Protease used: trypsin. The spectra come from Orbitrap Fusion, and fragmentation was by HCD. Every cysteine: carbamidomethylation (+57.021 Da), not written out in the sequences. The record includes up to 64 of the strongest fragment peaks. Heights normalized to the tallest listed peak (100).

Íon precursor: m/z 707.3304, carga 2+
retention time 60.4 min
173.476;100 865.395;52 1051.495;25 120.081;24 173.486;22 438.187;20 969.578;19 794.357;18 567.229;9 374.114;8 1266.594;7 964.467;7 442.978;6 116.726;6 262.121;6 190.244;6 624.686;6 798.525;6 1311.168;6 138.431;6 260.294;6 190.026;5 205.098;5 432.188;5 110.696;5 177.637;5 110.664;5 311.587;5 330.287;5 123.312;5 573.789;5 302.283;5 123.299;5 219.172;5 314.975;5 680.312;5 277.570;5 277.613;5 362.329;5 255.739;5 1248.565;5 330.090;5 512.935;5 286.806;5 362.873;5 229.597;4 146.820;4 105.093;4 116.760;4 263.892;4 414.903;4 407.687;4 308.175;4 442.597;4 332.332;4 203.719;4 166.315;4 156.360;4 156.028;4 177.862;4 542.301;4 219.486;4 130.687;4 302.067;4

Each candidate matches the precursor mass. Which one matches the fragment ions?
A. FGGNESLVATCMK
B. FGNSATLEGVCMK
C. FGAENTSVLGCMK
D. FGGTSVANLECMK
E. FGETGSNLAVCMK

Choice D, FGGTSVANLECMK. For the b and y ions, the match counts are 4 for A, 3 for B, 3 for C, 10 for D and 3 for E.

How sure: firm
Marked peaks:
F immonium	120.08
b2	205.10
b3	262.12
b5-H2O	432.19
y3	438.19
y4	567.23
y5	680.31
y6	794.36
y7	865.40
y8	964.47
y9	1051.50
y12-H2O	1248.57
y12	1266.59